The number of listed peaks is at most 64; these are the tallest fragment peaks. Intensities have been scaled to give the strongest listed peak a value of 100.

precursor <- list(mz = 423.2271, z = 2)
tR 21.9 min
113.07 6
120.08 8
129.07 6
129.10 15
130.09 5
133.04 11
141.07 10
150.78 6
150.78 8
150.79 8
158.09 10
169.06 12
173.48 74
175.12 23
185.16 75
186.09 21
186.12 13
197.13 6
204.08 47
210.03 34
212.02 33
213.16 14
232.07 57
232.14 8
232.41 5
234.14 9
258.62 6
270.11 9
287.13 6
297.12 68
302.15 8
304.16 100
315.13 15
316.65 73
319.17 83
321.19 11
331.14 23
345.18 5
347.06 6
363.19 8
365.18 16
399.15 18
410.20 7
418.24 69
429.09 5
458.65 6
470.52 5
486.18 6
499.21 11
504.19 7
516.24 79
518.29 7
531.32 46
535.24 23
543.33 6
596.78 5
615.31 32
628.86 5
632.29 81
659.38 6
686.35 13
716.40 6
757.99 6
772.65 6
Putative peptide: EGQLVSGR (confidence 99%)
Theoretical neutral mass: 844.4403 Da; Precursor error: -0.7 ppm; Matched intensity: 27%; Bonds covered: 7 of 7; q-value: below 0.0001; Protein: S1 motif domain-containing protein (CHLRE_10g428750v5, A0A2K3D9Q2); Protein's organism: Chlamydomonas reinhardtii
Explained peaks:
y1 +R 175.12
y2 +G 232.14
y3 +S 319.17
y4 +V 418.24
y5 +L 531.32
y6 +Q 659.38
y7 +G 716.40
b3 +EGQ 315.13
y1-NH3 158.09
y3-NH3 302.15
y6-H2O++ 321.19
b2-H2O 169.06
b3-H2O 297.12
b4-H2O 410.20
a3 287.13
Probable second peptide in the scan: C(cam)AVPDER [z=2] - b2 232.07, y2 304.16, b3 331.14, y4 516.24, y5 615.31, y6 686.35

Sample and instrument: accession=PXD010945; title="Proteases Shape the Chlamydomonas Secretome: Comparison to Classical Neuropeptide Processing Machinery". The origin of the sample is Chlamydomonas reinhardtii. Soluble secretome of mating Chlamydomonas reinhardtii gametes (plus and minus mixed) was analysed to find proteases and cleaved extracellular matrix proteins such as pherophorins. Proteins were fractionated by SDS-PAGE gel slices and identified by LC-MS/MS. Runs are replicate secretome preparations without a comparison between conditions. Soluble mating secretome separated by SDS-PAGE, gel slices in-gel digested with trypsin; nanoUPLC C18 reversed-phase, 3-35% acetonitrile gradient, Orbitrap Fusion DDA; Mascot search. Sample conditions: material: soluble secretome of mating gametes; extract: SDS-PAGE gel slice, tryptic digest. Enzyme: trypsin. Tandem mass spectra were obtained on Orbitrap Fusion by means of HCD fragmentation.